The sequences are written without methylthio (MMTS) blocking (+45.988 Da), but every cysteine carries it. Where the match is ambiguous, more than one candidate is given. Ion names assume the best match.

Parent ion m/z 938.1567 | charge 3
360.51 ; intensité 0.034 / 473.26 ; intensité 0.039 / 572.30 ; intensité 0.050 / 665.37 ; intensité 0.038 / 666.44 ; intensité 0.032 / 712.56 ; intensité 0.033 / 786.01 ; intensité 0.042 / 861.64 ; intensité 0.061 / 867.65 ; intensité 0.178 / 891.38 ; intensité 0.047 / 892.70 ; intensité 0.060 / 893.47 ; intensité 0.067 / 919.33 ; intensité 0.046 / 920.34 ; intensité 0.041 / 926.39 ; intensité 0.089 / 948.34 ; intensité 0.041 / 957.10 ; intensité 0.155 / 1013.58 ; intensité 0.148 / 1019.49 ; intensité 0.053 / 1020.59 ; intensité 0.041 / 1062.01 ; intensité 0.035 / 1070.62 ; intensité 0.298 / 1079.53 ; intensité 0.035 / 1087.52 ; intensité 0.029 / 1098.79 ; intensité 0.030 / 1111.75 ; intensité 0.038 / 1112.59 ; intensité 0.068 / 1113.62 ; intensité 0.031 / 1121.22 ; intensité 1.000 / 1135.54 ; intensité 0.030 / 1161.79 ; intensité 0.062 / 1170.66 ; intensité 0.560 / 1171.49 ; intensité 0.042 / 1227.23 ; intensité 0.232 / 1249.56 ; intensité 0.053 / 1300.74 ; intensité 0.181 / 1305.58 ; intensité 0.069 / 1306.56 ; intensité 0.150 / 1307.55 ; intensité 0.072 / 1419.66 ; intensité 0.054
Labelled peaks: 712.56 (y12++), 786.01 (y13++), 957.10 (y16++), 1013.58 (y17++), 1070.62 (y18++), 1121.22 (y19++), 1170.66 (y20++), 1227.23 (y21++), 1300.74 (y22++), 867.65 (y22+++), 473.26 (b4), 572.30 (b5)
Sequences that fit:
#1 VLFLVTNLQTLFSTEQVFHM[Oxidation]ETAK [0.90]
Elemental formula: C129H202N30O38S
Calculated monoisotopic mass: 2811.4517 Da
Cleavages seen: 9 of 23
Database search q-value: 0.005
Protein: Endophilin-A (BEMITA_LOCUS7260, A0A9P0AAH4)
Position in protein: 131-154
Taxon: Bemisia tabaci
Neutral mass: 2811.448 Da
Stretches of unproven order: V1-L2, Q9-L11, S13-K24

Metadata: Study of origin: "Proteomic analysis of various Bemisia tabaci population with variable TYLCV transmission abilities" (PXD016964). The sample comes from Bemisia tabaci. Recorded for this sample: material: whole adult insects; medium: cotton seedlings. Enzyme: trypsin. Instrument: LTQ Orbitrap Velos. The fragment scans are low resolution (about ±0.5 m/z).